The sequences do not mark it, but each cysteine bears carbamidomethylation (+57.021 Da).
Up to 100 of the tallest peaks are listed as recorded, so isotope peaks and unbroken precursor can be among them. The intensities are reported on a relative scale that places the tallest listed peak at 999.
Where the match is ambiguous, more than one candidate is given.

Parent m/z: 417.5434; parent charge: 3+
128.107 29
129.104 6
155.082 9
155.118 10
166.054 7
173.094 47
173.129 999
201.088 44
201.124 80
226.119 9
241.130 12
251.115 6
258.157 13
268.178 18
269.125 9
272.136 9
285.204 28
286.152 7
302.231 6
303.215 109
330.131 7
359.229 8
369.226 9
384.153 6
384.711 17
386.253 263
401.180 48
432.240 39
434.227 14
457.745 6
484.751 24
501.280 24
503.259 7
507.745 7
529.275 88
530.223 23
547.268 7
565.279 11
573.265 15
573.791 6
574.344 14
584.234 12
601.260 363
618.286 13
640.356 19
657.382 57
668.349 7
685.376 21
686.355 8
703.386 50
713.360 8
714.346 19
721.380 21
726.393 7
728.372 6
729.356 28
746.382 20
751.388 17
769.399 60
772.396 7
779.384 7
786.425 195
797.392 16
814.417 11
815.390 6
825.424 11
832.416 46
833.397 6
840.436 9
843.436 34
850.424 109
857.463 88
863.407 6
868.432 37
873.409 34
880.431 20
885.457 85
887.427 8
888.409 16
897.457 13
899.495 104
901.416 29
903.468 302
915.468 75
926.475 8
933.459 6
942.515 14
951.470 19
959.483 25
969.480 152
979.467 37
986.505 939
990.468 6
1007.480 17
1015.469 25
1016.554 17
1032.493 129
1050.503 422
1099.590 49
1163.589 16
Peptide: SIAEERDKRM[Oxidation] (99%)
PTMs: oxidation on M10
Precursor mass error: -0.1 ppm
Bonds covered: 7 of 9
Protein match: Small ribosomal subunit protein eS4 (rps-4, Q9N3X2)
Protein positions: 246-255
Order not shown by the fragments: D7-R9
Assigned peaks:
a2: 173.129
y8-CH4SO: 986.505
y8: 1050.503
y3-CH4SO: 386.253
y6-CH4SO: 786.425
y8-H2O: 1032.493
y6: 850.424
int(ERDK): 529.275
b2: 201.124
y7-CH4SO: 915.468
y5-CH4SO: 657.382
y9-CH4SO: 1099.590
int(ERD): 401.180
y6-H2O: 832.416
y3-H2O: 432.240
y7: 979.467
y4-CH4SO: 501.280
int(EERD): 530.223
y5: 721.380
y9: 1163.589
y2-CH4SO: 258.157
y4: 565.279
b6: 686.355
y1: 166.054
int(AEE): 330.131
y4-H2O: 547.268
y6-NH3: 833.397

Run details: The analysed material came from Caenorhabditis elegans. Sample details: strain: syp-4::ha(ie29); gfp::cosa-1(meIs8); genotype: HA-tagged SYP-4, GFP-tagged COSA-1; material: meiotic nuclei from germline; time: young adult (48 hours after L1); medium: peptone-enriched nematode growth medium with E. coli OP50; treatment: bait: anti-HA antibody (SYP-4::HA); extract: anti-HA immunoprecipitation, in-gel digestion. Protein digestion was performed with chymotrypsin.